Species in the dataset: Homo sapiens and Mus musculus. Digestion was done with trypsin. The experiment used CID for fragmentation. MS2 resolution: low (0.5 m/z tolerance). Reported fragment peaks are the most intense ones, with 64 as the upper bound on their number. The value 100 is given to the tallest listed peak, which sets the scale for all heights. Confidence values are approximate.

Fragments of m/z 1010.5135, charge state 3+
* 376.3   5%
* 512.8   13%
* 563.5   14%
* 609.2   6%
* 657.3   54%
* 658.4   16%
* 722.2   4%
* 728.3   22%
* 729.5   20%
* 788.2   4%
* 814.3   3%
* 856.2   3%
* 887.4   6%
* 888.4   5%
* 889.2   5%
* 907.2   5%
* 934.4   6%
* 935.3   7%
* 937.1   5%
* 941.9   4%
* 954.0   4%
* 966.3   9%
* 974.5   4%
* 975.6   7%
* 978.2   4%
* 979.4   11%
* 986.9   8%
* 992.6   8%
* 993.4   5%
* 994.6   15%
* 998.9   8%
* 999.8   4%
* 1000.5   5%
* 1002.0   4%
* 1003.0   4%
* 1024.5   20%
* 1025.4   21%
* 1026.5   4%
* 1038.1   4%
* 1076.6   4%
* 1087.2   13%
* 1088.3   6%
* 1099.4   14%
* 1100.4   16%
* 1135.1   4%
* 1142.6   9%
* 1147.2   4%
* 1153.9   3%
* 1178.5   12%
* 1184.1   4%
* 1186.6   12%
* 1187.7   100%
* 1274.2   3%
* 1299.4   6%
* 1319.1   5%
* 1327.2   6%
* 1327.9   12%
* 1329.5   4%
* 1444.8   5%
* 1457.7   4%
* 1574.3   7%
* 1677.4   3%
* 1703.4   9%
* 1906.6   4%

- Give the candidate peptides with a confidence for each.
  [TMT6plex]-LASEDAALVDDDEESDTPAQAPLAK[TMT6plex] [99%]

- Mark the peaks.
  376.3,y1
657.3,y4
728.3,y5
1024.5,y8
512.8,y8(2+)
563.5,y9(2+)
966.3,y16(2+)
887.4,b7
1000.5,b8
1329.5,b11
1087.2,b19(2+)
1327.9,b24(2+)
994.6,b17-H2O(2+)
1099.4,b9 or y19-NH3(2+)
1142.6,b20-H2O(2+) or y20(2+)
1178.5,b21-H2O(2+) or b21-NH3(2+)
1186.6,a10 or b21(2+)
658.4,y4+i

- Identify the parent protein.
  Coiled-coil and C2 domain-containing protein 1B (Cc2d1b, Q8BRN9, Mus musculus), residues 470 to 494.

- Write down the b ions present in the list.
  b7, b8, b11, b19 and b24.

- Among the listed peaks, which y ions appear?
  y1, y4, y5, y8, y9 and y16.

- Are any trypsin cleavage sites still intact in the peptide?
  Count: 0.